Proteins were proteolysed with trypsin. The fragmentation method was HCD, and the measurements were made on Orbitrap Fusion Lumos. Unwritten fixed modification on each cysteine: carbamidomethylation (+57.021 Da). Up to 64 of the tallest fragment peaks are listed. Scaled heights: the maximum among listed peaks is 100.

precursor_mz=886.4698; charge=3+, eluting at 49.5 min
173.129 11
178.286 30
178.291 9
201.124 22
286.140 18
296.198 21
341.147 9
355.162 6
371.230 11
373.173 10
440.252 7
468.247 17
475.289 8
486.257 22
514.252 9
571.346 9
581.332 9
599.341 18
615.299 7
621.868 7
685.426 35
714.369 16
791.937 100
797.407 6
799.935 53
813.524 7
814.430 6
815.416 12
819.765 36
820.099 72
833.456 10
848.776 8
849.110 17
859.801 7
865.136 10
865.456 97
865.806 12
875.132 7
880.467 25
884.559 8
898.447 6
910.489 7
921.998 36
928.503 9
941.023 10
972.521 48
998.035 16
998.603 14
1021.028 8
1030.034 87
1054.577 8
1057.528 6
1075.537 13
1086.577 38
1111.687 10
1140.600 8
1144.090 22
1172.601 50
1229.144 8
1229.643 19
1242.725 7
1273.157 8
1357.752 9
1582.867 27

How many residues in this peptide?
Number of residues: 25.

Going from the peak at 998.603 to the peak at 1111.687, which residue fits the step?
The separation is 113.084, consistent with leucine or isoleucine (L/I) at residue mass 113.084.

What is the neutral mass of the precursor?
Take the m/z, subtract 1.00728, multiply what remains by 3, and you get 2656.388 Da.

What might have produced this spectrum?
LSLGDLDTLM(ox)PQDMINAKPISAAVK
Confidence: near certain, 99%
Alternatives: -

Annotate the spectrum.
m/z 173.13: a2
m/z 201.12: b2
m/z 286.14: int LGD
m/z 296.20: b3-H2O
m/z 341.15: int PQD
m/z 371.23: b4
m/z 373.17: int SLGD
m/z 440.25: int PISAA
m/z 468.25: b5-H2O
m/z 475.29: y5
m/z 486.26: b5
m/z 571.35: y6-NH3
m/z 581.33: b6-H2O
m/z 599.34: b6
m/z 621.87: y12²⁺
m/z 685.43: y7
m/z 714.37: b7
m/z 791.94: y15²⁺
m/z 797.41: b8-H2O
m/z 813.52: y8
m/z 815.42: b8
m/z 819.77: y23³⁺
m/z 820.10: y23³⁺ isotope
m/z 833.46: y16-CH4SO²⁺
m/z 848.78: y24³⁺
m/z 849.11: y24³⁺ isotope
m/z 865.14: p-CH4SO³⁺
m/z 865.46: y16²⁺
m/z 880.47: p-H2O³⁺
m/z 884.56: y9
m/z 910.49: b9-H2O
m/z 922.00: y17²⁺
m/z 928.50: b9
m/z 972.52: y18²⁺
m/z 998.04: y19-CH4SO²⁺
m/z 998.60: y10
m/z 1021.03: y19-H2O²⁺
m/z 1030.03: y19²⁺
m/z 1054.58: y20-CH4SO²⁺
m/z 1057.53: b10-H2O
m/z 1075.54: b10
m/z 1086.58: y20²⁺
m/z 1111.69: y11
m/z 1144.09: y21²⁺
m/z 1229.14: y23²⁺
m/z 1229.64: y23²⁺ isotope
m/z 1242.73: y12
m/z 1357.75: y13
m/z 1582.87: y15